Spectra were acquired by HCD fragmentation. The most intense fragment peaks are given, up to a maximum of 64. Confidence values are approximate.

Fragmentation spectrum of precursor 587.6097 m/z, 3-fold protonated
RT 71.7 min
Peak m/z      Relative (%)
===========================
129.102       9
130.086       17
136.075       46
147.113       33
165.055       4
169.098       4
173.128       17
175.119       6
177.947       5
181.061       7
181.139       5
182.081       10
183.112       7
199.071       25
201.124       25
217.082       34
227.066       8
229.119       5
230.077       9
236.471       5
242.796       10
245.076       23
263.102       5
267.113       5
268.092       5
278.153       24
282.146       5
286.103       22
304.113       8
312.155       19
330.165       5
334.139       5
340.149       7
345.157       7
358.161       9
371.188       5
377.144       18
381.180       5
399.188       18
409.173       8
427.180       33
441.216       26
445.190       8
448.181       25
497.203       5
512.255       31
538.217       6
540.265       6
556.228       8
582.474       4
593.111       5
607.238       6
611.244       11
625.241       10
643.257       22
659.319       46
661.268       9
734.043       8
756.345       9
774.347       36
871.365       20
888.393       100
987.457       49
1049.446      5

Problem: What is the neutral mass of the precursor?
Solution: 1759.807 Da = 3 × (m/z − 1.00728).

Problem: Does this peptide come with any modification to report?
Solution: No.

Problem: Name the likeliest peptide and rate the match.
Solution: EDLSESIVNDFAYMK, strong

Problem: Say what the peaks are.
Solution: 147.113 -> y1 +K, 278.153 -> y2 +M, 441.216 -> y3 +Y, 512.255 -> y4 +A, 659.319 -> y5 +F, 330.165 -> y5++, 888.393 -> y7 +ND, 245.076 -> b2 +ED, 358.161 -> b3 +L, 445.190 -> b4 +S, 661.268 -> b6 +ES, 774.347 -> b7 +I, 987.457 -> b9 +VN, 129.102 -> y1-H2O, 130.086 -> y1-NH3, 871.365 -> y7-NH3, 227.066 -> b2-H2O, 340.149 -> b3-H2O, 427.180 -> b4-H2O, 556.228 -> b5-H2O, 643.257 -> b6-H2O, 756.345 -> b7-H2O, 217.082 -> a2, 173.128 -> internal-LS-CO, 183.112 -> internal-LS-H2O, 201.124 -> internal-LS, 229.119 -> internal-DL, 230.077 -> internal-ND, 263.102 -> internal-DF, 286.103 -> internal-SES-H2O, 304.113 -> internal-SES, 334.139 -> internal-DFA, 377.144 -> internal-NDF, 448.181 -> internal-NDFA, 497.203 -> internal-DFAY, 136.075 -> Y immonium

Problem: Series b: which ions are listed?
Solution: b2, b3, b4, b6, b7 and b9.

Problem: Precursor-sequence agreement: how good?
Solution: Since the calculated m/z is 587.6064, the error works out to +5.6 ppm.